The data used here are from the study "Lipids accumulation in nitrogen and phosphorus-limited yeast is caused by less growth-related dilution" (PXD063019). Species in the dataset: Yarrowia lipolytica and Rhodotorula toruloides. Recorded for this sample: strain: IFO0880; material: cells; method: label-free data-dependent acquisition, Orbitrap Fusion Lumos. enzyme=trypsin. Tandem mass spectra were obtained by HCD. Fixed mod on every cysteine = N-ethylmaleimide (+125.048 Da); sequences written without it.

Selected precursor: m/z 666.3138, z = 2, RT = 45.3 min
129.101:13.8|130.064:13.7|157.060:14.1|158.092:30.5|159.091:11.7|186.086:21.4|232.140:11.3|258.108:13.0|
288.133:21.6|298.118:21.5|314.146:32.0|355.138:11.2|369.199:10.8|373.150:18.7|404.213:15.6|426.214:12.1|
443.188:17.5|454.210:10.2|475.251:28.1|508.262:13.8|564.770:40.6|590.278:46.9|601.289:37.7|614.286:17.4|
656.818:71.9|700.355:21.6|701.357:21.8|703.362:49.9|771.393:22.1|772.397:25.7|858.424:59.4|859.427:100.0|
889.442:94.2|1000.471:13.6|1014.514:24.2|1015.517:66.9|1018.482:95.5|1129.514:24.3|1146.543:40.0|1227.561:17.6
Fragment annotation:
y4	404.213
y5 +A	475.251
y6 +D	590.278
y7 +L	703.362
y8 +W	889.442
y9 +E	1018.482
y10 +Q	1146.543
b2 +NA	186.086
b3 +Q	314.146
b4 +E	443.188
y1-H2O	129.101
y9-H2O	1000.471
y10-NH3	1129.514
y10-H2O(2+)	564.770
a2	158.092
internal QE	258.108
imm. W	159.091
Best candidate: NAQEWLDAGAEK
Match probability: 99%
Modified residues: none | Error: -1.7 ppm | Intensity explained: 48% | Bonds covered: 7 of 11 | Order not shown by the fragments: N1-A2, G9-K12